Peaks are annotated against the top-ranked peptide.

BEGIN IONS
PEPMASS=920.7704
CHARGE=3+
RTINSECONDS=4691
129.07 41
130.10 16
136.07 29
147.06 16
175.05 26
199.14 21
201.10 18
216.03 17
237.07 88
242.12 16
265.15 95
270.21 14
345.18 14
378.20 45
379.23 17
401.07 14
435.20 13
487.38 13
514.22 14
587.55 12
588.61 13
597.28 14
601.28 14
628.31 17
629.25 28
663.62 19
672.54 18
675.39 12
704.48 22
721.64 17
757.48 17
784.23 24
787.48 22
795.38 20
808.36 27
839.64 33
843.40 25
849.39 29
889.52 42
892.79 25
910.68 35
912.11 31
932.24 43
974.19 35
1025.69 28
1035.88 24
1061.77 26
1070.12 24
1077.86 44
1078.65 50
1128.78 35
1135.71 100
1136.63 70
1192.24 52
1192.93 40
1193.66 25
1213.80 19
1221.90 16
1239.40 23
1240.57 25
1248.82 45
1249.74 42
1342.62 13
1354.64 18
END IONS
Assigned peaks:
mz,ion
175.05,y1
932.24,y8
1061.77,y9
839.64,y15²⁺
1077.86,y20²⁺
1135.71,y21²⁺
757.48,y21³⁺
1192.24,y22²⁺
795.38,y22³⁺
1248.82,y23²⁺
265.15,b2
378.20,b3
1070.12,b20-H2O²⁺
237.07,a2
136.07,Imm-Y
Proposed peptide: TYLLDGSCMVEESGTLESQLEATKR (confidence 90%)
Mods: none
Elemental formula: C115H190N30O44S2
Mass error: -3.6 ppm
Intensity explained: 37%
Bonds covered: 8 of 24
Protein match: Spectrin alpha chain, non-erythrocytic 1 (Sptan1, P16546)
Residues: 2226-2250

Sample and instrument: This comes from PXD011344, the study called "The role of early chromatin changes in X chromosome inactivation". Species: Mus musculus. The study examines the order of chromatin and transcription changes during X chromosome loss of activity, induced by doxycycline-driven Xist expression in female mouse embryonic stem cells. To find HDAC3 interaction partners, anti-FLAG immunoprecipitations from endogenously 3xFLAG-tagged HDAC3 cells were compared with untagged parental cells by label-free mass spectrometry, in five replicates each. The sample: strain: TX1072 female embryonic stem cell line or derived clone; material: embryonic stem cell nuclear extract; extract: anti-FLAG immunoprecipitation, on-bead digest. The proteins had been digested by trypsin. The spectra come from Orbitrap Fusion, and fragmentation was by HCD. Low-resolution MS/MS; allow 0.5 m/z on fragment masses.